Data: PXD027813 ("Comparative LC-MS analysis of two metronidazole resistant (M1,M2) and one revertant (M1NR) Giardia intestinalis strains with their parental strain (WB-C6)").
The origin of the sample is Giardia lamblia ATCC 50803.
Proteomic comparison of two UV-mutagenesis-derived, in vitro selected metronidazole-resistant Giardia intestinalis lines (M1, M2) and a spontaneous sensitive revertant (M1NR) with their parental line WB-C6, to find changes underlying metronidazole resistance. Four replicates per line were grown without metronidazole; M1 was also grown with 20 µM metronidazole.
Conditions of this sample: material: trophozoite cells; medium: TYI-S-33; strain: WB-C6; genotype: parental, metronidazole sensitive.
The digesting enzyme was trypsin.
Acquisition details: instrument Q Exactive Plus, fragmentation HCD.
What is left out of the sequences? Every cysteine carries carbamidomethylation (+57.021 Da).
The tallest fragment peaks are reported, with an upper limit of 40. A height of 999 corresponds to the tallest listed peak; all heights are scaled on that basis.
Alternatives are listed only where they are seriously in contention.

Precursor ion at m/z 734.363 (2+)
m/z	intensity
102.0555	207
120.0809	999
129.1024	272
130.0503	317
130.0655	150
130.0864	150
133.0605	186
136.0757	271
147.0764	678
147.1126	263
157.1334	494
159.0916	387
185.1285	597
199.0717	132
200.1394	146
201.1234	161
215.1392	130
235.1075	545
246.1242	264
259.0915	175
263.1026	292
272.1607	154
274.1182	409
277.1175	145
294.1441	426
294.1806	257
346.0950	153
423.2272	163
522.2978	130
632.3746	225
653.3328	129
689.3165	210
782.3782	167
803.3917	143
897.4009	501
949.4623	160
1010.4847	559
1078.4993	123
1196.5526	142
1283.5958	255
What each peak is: 147.1126: y1+ +K, 294.1806: y2+ +F, 423.2272: y3+ +E, 653.3328: y5+ +MV, 782.3782: y6+ +E, 897.4009: y7+ +D, 1010.4847: y8+ +I, 1283.5958: y10+ +SW, 185.1285: b2+ +IA, 272.1607: b3+ +S, 129.1024: y1-H2O+, 130.0864: y1-NH3+, 157.1334: a2+, 246.1242: int SW-CO, 274.1182: int SW, 277.1175: int EF, 102.0555: immonium E, 120.0809: immonium F, 159.0916: immonium W
Proposed peptide: IASWIDEMVEFK (confidence 99%)
Modified residues: none | Theoretical neutral mass: 1466.7116 Da | Intensity explained: 57% | Bonds covered: 9 of 11 | Source protein: Uncharacterized protein (GL50803_0017055, A8BNT2) | Position in protein: 537-548